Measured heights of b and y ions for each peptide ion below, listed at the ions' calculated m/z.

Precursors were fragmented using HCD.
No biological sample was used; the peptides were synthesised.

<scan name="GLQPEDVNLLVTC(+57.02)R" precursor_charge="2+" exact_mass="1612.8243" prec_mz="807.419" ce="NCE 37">
<MZ>171.113 175.119 299.171 436.197 535.266 648.350 761.434 875.477 974.545 1089.572 1218.615 1315.667</MZ>
<rel>20 22 5 20 20 26 18 34 33 28 22 100</rel>
<assignment>"b2" "y1" "b3" "y3" "y4" "y5" "y6" "y7" "y8" "y9" "y10" "y11"</assignment>
</scan>

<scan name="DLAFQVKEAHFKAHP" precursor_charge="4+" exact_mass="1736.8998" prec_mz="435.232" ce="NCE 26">
<MZ>116.071 229.118 404.217 431.235 466.248 472.254 480.258 503.937 532.785 541.632 582.320 599.330 646.349 707.878 719.883</MZ>
<rel>25 15 3 3 3 4 27 100 4 4 14 5 12 5 3</rel>
<assignment>"y1" "b2" "y7++" "y11+++" "b8++" "b12+++" "y12+++" "y13+++" "y9++" "y14+++" "y10++" "y5" "y11++" "b12++" "y12++"</assignment>
</scan>

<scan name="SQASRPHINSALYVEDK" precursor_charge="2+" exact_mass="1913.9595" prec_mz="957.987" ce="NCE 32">
<MZ>147.113 216.098 262.140 287.135 391.182 439.236 490.251 496.257 530.268 539.773 575.292 631.834 653.314 713.365 762.900 764.380 766.398 827.421 837.435 850.442 877.464 884.934 924.467 991.507 1038.510 1078.539 1149.576 1151.594 1262.660 1385.706 1425.723 1524.792 1653.834 1768.861</MZ>
<rel>16 10 31 2 23 5 28 16 18 23 78 100 25 48 19 10 7 11 4 6 11 20 4 8 8 5 17 4 29 9 22 18 12 4</rel>
<assignment>"y1" "b2" "y2" "b3" "y3" "b8++" "y4" "b9++" "b5" "b10++" "b11++" "b12++" "y5" "b13++" "b14++" "b7" "y6" "b15++" "y7" "y15++" "b8" "b16++" "y8" "b9" "y9" "b10" "b11" "y10" "b12" "y12" "b13" "b14" "b15" "b16"</assignment>
</scan>

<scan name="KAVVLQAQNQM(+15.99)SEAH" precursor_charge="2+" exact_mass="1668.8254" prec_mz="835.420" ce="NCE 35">
<MZ>156.077 200.139 227.114 299.208 356.156 398.276 443.188 476.782 511.360 540.812 580.243 590.224 614.329 639.419 710.456 718.282 832.325 838.515 952.557 960.384 1031.421 1080.616 1159.480 1227.651 1272.564 1371.632</MZ>
<rel>100 16 41 53 9 51 22 1 32 3 1 13 2 14 10 5 11 7 4 5 20 4 8 1 12 3</rel>
<assignment>"y1" "b2" "y2" "b3" "y3" "b4" "y4" "b9++" "b5" "b10++" "y10++" "y5" "b11++" "b6" "b7" "y6" "y7" "b8" "b9" "y8" "y9" "b10" "y10" "b11" "y11" "y12"</assignment>
</scan>

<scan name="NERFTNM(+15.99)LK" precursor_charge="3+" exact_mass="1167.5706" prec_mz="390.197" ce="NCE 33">
<MZ>147.113 200.601 260.197 400.194 407.232 463.250 521.275 527.771 547.262 622.323 648.310 762.353 769.391</MZ>
<rel>100 3 62 20 50 15 90 15 6 20 27 4 5</rel>
<assignment>"y1" "b3++" "y2" "b3" "y3" "y7++" "y4" "y8++" "b4" "y5" "b5" "b6" "y6"</assignment>
</scan>

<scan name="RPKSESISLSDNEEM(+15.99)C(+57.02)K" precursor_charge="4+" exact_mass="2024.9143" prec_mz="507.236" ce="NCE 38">
<MZ>147.113 254.161 307.143 382.256 399.727 443.243 454.179 469.288 583.221 598.331 600.815 685.363 712.264 798.447 885.479 998.563</MZ>
<rel>100 26 91 11 15 42 74 14 45 21 25 46 20 39 59 11</rel>
<assignment>"y1" "b2" "y2" "b3" "b7++" "b8++" "y3" "b4" "y4" "b5" "b11++" "b6" "y5" "b7" "b8" "b9"</assignment>
</scan>

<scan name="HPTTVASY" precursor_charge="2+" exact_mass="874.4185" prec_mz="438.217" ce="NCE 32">
<MZ>182.081 219.111 235.119 268.645 269.113 304.164 336.167 340.150 347.680 437.214 536.283 607.320 641.314 694.352</MZ>
<rel>100 1 81 1 39 1 2 1 1 11 18 18 1 7</rel>
<assignment>"y1" "b4++" "b2" "b5++" "y2" "b6++" "b3" "y3" "b7++" "b4" "b5" "b6" "y6" "b7"</assignment>
</scan>

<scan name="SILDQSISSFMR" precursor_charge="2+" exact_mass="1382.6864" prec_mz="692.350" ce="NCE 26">
<MZ>175.119 201.123 306.159 314.207 429.234 453.228 478.237 535.750 540.260 557.293 592.292 627.292 644.325 648.834 740.376 757.409 827.408 844.441 955.467 1070.494 1183.578</MZ>
<rel>10 93 10 24 17 10 12 3 28 14 41 96 11 3 45 2 87 2 43 100 74</rel>
<assignment>"y1" "b2" "y2" "b3" "b4" "y3" "y8++" "y9++" "y4" "b5" "y10++" "y5" "b6" "y11++" "y6" "b7" "y7" "b8" "y8" "y9" "y10"</assignment>
</scan>

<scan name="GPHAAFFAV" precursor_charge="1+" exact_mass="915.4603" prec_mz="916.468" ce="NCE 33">
<MZ>155.081 292.140 363.178 434.215 581.283 728.352 762.393 799.389</MZ>
<rel>2 90 87 100 74 36 6 21</rel>
<assignment>"b2" "b3" "b4" "b5" "b6" "b7" "y7" "b8"</assignment>
</scan>